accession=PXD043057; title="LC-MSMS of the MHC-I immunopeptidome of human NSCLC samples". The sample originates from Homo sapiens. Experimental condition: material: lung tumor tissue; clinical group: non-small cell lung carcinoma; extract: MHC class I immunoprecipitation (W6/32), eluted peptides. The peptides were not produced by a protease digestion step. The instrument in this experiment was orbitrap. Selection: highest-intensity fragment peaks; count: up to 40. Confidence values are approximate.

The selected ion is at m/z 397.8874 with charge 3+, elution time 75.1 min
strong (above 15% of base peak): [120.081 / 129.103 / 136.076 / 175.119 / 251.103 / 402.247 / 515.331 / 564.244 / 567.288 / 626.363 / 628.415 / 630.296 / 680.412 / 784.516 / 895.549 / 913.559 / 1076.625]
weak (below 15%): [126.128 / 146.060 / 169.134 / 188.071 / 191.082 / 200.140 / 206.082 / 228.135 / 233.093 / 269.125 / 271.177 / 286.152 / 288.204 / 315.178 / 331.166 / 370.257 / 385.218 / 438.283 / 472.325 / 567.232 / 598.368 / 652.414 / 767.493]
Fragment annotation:
ion	m/z
y1+ +R	175.119
y2+ +L	288.204
y3+ +N	402.247
y4+ +I	515.331
y5+ +I	628.415
y6+ +R	784.516
y7+ +E	913.559
y8+ +Y	1076.625
b4+	564.244
y2-NH3+	271.177
y3-NH3+	385.218
y6-NH3+	767.493
y7-H2O+	895.549
a2+	251.103
IN-CO internal	200.140
IN internal	228.135
ER internal	286.152
imm Y	136.076
Proposed peptide: DYERIINLR (confidence 99%)
Mods: none; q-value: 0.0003; Protein: Aldehyde dehydrogenase family 3 member A2 (ALDH3A2, P51648); Organism: Homo sapiens; Observed mass: 1190.640 Da; Residues the ladder does not order: none